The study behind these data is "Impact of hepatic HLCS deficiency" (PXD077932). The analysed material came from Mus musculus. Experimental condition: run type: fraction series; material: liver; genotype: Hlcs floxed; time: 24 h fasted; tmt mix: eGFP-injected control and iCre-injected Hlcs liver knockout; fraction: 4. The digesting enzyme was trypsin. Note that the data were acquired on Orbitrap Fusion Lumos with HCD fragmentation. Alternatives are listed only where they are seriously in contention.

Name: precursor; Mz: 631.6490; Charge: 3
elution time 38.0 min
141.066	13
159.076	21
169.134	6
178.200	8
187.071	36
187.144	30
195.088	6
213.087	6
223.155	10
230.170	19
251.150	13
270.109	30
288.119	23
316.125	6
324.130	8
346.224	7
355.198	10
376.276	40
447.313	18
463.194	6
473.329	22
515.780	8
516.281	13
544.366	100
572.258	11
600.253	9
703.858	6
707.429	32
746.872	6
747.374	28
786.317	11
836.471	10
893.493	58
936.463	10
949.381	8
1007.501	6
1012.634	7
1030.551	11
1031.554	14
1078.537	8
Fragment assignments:
m/z 159.08: a2
m/z 187.07: b2
m/z 195.09: int(HG)
m/z 230.17: whole tag
m/z 270.11: b3-H2O
m/z 288.12: b3
m/z 316.13: int(SGGN)
m/z 324.13: int(HGE)
m/z 376.28: y1
m/z 447.31: y2
m/z 515.78: y7++
m/z 544.37: y3
m/z 707.43: y4
m/z 746.87: y12++
m/z 836.47: y5
m/z 893.49: y6
m/z 1030.55: y7
m/z 1031.55: y7 isotope
Interpretation: GETISGGNFHGEYPAK[+229.1629] - high, 99%
PTMs: a TMT 6/10/11-plex tag on K16
Chemical formula: C81[13C]4H126N21[15N]O27
Mass error: -0.8 ppm
Intensity explained: 64%
Bond coverage: 10 of 15
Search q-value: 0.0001
Stretches of unproven order: G1-E2, S5-F9